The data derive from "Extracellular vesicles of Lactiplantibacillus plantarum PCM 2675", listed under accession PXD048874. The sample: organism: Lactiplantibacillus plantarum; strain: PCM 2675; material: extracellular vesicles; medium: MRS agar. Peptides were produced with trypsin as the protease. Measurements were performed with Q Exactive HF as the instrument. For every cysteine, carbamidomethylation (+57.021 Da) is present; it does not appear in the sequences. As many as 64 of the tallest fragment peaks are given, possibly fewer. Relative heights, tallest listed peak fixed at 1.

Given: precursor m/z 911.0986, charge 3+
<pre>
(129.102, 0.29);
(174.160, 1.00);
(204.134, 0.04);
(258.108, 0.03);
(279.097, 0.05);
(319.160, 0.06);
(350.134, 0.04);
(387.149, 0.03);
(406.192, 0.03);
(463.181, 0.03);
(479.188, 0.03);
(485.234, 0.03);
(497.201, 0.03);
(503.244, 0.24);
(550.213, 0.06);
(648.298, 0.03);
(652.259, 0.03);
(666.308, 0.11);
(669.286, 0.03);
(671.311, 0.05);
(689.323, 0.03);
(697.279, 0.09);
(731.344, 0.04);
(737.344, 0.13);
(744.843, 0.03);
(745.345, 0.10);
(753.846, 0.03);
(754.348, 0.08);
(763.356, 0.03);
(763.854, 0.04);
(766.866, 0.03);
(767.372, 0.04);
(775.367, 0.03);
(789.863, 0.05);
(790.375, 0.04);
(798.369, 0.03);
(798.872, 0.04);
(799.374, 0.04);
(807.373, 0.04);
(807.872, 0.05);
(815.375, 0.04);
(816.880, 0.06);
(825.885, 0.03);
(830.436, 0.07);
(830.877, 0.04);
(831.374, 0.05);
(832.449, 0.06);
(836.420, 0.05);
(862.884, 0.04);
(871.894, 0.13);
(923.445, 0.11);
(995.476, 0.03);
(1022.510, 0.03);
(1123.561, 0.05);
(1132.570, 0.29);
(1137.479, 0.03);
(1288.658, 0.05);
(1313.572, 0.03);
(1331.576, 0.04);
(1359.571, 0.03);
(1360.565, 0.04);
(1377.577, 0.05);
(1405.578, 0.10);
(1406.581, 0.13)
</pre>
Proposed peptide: YDAAEFPQSQLTGAETVSVAYPSN[Deamidated]GK, probability 98%
Modified residues: deamidation on N24 | Elemental formula: C120H179N29O44 | Calculated mass: 2730.2661 Da | Mass error: +2.9 ppm | Share of listed intensity explained: 33% | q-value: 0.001 | Measured neutral mass: 2730.274 Da | Stretches of unproven order: Y1-D2, A4-E5, P7-Q10, L11-E15, G25-K26
Peaks accounted for:
<pre>
(129.102, 0.29) [y1-H2O];
(174.160, 1.00) [n/a];
(204.134, 0.04) [y2];
(258.108, 0.03) [int DAA];
(279.097, 0.05) [b2];
(319.160, 0.06) [y3];
(350.134, 0.04) [b3];
(387.149, 0.03) [int DAAE];
(406.192, 0.03) [y4];
(463.181, 0.03) [int YPSN[Deamidated]];
(479.188, 0.03) [n/a];
(485.234, 0.03) [y5-H2O];
(497.201, 0.03) [n/a];
(503.244, 0.24) [y5];
(550.213, 0.06) [b5];
(648.298, 0.03) [y6-H2O];
(652.259, 0.03) [n/a];
(666.308, 0.11) [y6];
(669.286, 0.03) [a6];
(671.311, 0.05) [n/a];
(689.323, 0.03) [n/a];
(697.279, 0.09) [b6];
(731.344, 0.04) [n/a];
(737.344, 0.13) [y7];
(744.843, 0.03) [n/a];
(745.345, 0.10) [n/a];
(753.846, 0.03) [n/a];
(754.348, 0.08) [n/a];
(763.356, 0.03) [n/a];
(763.854, 0.04) [n/a];
(766.866, 0.03) [n/a];
(767.372, 0.04) [n/a];
(775.367, 0.03) [n/a];
(789.863, 0.05) [n/a];
(790.375, 0.04) [n/a];
(798.369, 0.03) [n/a];
(798.872, 0.04) [n/a];
(799.374, 0.04) [n/a];
(807.373, 0.04) [n/a];
(807.872, 0.05) [n/a];
(815.375, 0.04) [n/a];
(816.880, 0.06) [n/a];
(825.885, 0.03) [n/a];
(830.436, 0.07) [n/a];
(830.877, 0.04) [n/a];
(831.374, 0.05) [n/a];
(832.449, 0.06) [n/a];
(836.420, 0.05) [y8];
(862.884, 0.04) [n/a];
(871.894, 0.13) [n/a];
(923.445, 0.11) [y9];
(995.476, 0.03) [n/a];
(1022.510, 0.03) [y10];
(1123.561, 0.05) [y11];
(1132.570, 0.29) [n/a];
(1137.479, 0.03) [b10];
(1288.658, 0.05) [n/a];
(1313.572, 0.03) [n/a];
(1331.576, 0.04) [n/a];
(1359.571, 0.03) [n/a];
(1360.565, 0.04) [n/a];
(1377.577, 0.05) [n/a];
(1405.578, 0.10) [n/a];
(1406.581, 0.13) [n/a]
</pre>